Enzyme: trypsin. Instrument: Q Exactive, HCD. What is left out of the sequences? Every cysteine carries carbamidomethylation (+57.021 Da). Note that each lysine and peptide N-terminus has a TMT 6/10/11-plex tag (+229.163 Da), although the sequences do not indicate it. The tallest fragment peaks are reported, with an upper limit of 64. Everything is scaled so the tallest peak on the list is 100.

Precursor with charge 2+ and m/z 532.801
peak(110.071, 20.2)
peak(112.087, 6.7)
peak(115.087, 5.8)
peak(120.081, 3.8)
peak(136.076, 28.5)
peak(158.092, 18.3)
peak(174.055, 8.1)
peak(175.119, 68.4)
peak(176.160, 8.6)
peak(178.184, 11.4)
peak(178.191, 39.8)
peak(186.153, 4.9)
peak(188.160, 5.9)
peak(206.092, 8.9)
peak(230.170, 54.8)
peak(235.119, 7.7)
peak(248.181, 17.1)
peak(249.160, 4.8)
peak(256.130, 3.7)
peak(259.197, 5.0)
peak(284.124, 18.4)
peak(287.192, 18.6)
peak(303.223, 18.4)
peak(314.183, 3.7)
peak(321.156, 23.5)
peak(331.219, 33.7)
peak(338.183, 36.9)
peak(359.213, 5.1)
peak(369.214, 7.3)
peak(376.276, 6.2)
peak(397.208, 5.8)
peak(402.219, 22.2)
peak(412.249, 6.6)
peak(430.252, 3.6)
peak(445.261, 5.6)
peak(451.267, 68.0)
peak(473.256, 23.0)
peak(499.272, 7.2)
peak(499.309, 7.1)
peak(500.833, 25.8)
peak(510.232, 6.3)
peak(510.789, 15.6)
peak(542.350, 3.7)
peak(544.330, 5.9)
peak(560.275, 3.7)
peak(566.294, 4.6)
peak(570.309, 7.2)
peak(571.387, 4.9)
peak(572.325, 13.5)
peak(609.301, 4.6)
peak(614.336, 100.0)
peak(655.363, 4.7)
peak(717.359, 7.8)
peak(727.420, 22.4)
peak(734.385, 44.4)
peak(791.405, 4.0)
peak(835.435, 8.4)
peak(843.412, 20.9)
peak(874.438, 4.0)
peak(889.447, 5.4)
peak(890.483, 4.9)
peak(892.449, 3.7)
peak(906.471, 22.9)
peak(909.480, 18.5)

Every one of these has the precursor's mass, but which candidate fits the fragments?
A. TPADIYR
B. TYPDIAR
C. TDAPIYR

TPADIYR, listed as A. Matches among the b and y ions: 10 for A, 4 for B and 8 for C.

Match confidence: high
Ion assignments:
112.09  R-NH3 immonium
136.08  Y immonium
158.09  y1-NH3
175.12  y1
230.17  tag ion
284.12  int. PAD
303.22  a1
321.16  y2-NH3
331.22  b1
338.18  y2
397.21  int. PADI
451.27  y3
499.31  b3
560.28  int. PADIY
566.29  y4
614.34  b4
717.36  y6-NH3
727.42  b5
734.39  y6
890.48  b6